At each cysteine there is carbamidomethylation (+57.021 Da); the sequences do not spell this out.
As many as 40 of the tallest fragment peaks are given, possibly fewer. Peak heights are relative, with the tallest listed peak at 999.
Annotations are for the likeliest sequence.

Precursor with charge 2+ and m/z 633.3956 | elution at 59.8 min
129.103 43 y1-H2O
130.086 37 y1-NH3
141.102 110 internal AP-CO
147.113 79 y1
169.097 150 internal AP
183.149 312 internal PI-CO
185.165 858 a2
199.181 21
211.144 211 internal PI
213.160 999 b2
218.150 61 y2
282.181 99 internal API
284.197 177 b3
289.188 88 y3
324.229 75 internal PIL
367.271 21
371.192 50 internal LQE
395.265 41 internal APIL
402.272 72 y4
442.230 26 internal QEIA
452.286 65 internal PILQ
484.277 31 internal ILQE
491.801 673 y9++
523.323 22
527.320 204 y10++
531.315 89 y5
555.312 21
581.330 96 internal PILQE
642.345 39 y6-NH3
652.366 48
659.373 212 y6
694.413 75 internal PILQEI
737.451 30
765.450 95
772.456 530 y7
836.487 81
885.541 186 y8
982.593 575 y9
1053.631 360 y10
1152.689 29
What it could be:
1) LVAPILQEIAAK (prob. 0.99)
Chemical formula: C59H104N14O16; Precursor error: +0.9 ppm; Protein match: 6-phosphogluconate dehydrogenase, decarboxylating (gndA, A0A6L9JIG6); Protein positions: 151-162

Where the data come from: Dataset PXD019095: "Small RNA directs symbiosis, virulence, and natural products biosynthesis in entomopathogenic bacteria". The origin of the sample is Photorhabdus laumondii. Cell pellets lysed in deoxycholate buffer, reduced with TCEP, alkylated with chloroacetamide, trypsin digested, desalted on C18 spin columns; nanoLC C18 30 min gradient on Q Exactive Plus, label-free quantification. Protein cleavage by trypsin.